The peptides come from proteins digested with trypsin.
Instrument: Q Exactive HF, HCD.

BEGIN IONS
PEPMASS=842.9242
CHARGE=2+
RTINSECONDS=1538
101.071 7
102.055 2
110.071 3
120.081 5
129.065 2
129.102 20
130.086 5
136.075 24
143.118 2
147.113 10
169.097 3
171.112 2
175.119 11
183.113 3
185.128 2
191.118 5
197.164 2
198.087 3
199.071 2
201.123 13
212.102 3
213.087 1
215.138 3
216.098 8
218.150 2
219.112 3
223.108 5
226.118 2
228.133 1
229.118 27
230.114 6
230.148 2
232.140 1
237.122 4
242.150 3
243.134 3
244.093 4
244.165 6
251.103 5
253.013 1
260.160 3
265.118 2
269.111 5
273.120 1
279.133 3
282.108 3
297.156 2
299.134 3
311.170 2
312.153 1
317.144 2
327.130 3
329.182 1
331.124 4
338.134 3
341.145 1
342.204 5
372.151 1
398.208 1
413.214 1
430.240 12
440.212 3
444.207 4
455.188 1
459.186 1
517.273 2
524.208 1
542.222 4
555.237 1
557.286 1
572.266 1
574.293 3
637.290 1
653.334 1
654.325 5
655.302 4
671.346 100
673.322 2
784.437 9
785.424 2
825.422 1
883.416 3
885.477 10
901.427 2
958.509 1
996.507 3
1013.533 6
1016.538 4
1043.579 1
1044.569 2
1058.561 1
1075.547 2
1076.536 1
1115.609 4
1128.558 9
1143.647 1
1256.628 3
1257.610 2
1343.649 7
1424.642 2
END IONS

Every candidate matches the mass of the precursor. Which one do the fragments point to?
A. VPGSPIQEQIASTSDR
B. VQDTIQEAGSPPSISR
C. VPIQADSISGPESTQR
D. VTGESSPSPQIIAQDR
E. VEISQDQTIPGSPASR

Choose E, VEISQDQTIPGSPASR. Matched b and y ions: 1 for A, 5 for B, 1 for C, 2 for D and 15 for E.

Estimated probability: 99%
Fragment ions:
671.346	y(7)
229.118	b(2)
201.123	a(2)
430.240	y(4)
175.119	y(1)
885.477	y(9)
1128.558	y(11)
784.437	y(8)
216.098	int SQ
1343.649	y(13)
101.071	imm(Q)
1013.533	y(10)
230.114	int QT
342.204	b(3)
654.325	y(7)-NH3
331.124	int SQD
244.093	int QD
655.302	b(6)-NH3
444.207	int ISQD
198.087	int SQ-H2O
215.138	int TI
996.507	b(9)-H2O
574.293	y(6)
243.134	int EI
212.102	int QT-H2O
883.416	b(8)-H2O
169.097	int PA
1256.628	y(12)
517.273	y(5)
102.055	imm(E)
311.170	int ISQ-H2O
901.427	b(8)
557.286	b(5)
653.334	y(7)-H2O
459.186	int SQDQ
413.214	y(4)-NH3
329.182	int ISQ
372.151	int QDQ